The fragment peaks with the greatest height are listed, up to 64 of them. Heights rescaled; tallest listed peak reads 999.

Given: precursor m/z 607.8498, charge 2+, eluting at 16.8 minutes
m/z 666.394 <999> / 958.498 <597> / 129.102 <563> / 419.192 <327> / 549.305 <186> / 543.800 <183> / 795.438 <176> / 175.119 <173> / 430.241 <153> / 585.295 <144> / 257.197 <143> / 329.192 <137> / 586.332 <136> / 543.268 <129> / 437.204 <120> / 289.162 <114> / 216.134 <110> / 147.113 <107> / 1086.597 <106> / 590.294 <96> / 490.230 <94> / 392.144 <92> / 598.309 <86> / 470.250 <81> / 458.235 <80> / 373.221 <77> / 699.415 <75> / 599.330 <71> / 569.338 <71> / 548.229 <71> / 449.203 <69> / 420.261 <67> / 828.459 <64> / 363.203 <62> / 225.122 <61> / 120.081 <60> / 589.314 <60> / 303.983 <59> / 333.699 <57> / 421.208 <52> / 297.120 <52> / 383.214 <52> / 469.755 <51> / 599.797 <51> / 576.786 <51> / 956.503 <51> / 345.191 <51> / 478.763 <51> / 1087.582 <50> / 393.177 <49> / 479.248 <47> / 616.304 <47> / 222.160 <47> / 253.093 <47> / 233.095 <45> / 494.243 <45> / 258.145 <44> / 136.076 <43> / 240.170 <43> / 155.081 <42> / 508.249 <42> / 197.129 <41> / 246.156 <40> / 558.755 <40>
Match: KKYEPPVPTR
Certainty: firm, 99%
Chemical formula: C56H91N15O15
Precursor error: +2.6 ppm
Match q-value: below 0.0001
Protein: 26S proteasome regulatory subunit 4 (PSMC1, P62191)
Residues: 23-32
Precursor neutral mass: 1213.685 Da
Peak assignments: 666.394 y6, 958.498 y8, 549.305 b4, 543.800 y9^2, 795.438 y7, 175.119 y1, 257.197 b2, 1086.597 y9, 373.221 y3, 599.330 p-17^2, 569.338 y5, 420.261 b3, 363.203 b6-18^2, 333.699 y6^2, 421.208 int. KYE, 136.076 immonium Y, 240.170 b2-17, 197.129 int. PV

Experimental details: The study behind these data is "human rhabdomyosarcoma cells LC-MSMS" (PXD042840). The sample was obtained from Homo sapiens. Sample details: run type: blank. For digestion, trypsin was used. Instrument: Q Exactive HF; fragmentation: HCD.